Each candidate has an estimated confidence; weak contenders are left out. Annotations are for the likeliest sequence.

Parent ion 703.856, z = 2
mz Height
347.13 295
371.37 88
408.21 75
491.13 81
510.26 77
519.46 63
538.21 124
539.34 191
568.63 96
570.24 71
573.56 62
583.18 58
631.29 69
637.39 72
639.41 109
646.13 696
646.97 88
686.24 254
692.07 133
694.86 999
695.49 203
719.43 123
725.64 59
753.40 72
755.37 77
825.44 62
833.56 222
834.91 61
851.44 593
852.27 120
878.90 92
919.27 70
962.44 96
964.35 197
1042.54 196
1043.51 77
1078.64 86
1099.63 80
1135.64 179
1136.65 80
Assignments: y3 (347.13), y5 (573.56), y7 (851.44), y8 (964.35), y9 (1078.64), y10 (1135.64), y10²⁺ (568.63), y7-H3PO4 (753.40), y9-H3PO4²⁺ (491.13), y10-H3PO4²⁺ (519.46), b6-H2O (538.21), b6-NH3 (539.34), b7-H3PO4 (639.41), b7-H2O (719.43), b10-H3PO4 (962.44), b10-H2O (1042.54), b11-H2O (1099.63), precursor-H2O²⁺ (694.86), y7 iso1 (852.27), y10 iso1 (1136.65)
Top candidate: GTIGNLT[Phospho]PLLGDR
Reliability: near certain
PTMs: phosphorylation on T7
Chemical formula: C57H100N17O22P
Intensity explained: 60%
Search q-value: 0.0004
Precursor neutral mass: 1405.697 Da
Stretches of unproven order: G1-I3, T7-P8, G11-R13

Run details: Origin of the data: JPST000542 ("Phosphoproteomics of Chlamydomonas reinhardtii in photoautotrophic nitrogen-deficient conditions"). Phosphopeptide-enriched digests of Chlamydomonas cells analysed by LC-MS/MS on an LTQ Orbitrap. Recorded for this sample: organism: Chlamydomonas reinhardtii; material: cells; genotype: tar1-1 mutant; medium: photoautotrophic, nitrogen-deficient, air with 5% CO2. Cleavage enzyme: trypsin. What were the spectra measured on? LTQ Orbitrap. Fragment masses are of low resolution, good to about 0.5 m/z.